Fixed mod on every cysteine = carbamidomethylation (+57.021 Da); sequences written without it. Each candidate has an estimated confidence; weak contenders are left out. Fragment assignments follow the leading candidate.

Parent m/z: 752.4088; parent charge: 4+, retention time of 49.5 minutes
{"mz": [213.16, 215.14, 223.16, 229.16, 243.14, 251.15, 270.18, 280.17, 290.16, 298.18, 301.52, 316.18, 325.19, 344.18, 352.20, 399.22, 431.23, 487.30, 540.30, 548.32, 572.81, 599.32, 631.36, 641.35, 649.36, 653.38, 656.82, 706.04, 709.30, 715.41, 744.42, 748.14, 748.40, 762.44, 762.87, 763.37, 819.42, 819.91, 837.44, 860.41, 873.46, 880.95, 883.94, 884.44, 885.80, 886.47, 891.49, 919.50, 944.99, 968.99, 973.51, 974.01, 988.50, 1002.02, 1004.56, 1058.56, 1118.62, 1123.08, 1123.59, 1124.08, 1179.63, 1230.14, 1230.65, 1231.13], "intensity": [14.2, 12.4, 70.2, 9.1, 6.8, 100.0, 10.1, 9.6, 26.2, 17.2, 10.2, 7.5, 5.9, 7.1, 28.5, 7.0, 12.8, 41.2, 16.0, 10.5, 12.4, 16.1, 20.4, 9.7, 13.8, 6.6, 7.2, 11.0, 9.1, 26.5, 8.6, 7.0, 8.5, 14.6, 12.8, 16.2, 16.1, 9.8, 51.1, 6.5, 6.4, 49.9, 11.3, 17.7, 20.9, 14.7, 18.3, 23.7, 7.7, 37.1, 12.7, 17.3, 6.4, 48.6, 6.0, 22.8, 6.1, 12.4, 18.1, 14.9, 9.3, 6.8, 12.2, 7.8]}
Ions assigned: y5 487.30, y7 715.41, y10 988.50, y11 2+ 572.81, y16 2+ 837.44, y17 2+ 880.95, y18 2+ 944.99, y19 2+ 973.51, y20 2+ 1002.02, y21 2+ 1058.56, y21 3+ 706.04, y22 2+ 1123.08, y23 2+ 1179.63, y24 2+ 1230.14, y26 3+ 885.80, y27 3+ 919.50, b2 251.15, b3 352.20, b5 548.32, b6 649.36, b6 2+ 325.19, b7 762.44, b8 891.49, b9 1004.56, b11 1118.62, b4-H2O 431.23, b6-H2O 631.36, b6-H2O 2+ 316.18, a2 223.16, prec-NH3 4+ 748.14, int(LT) 215.14, int(TPV-H2O) 280.17, int(TPV) 298.18, int(TLE) 344.18, int(TPVT) 399.22, int(PVTLE) 540.30, y24 2+ isotope 1230.65
Best candidate: HLTPVTLELGGKSPAFVDRGTDLDAVAAR - 99%
Calculated monoisotopic mass: 3005.5934 Da
Bond coverage: 15 of 28
Neutral mass: 3005.606 Da
Stretches of unproven order: H1-L2, P4-V5, P14-D18, G20-D22, L23-D24, A25-R29

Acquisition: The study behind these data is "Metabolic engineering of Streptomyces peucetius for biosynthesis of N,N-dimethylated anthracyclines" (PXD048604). The biological source of the sample is Streptomyces peucetius subsp. caesius. Digestion was done with trypsin. Acquisition: HCD on Q Exactive HF.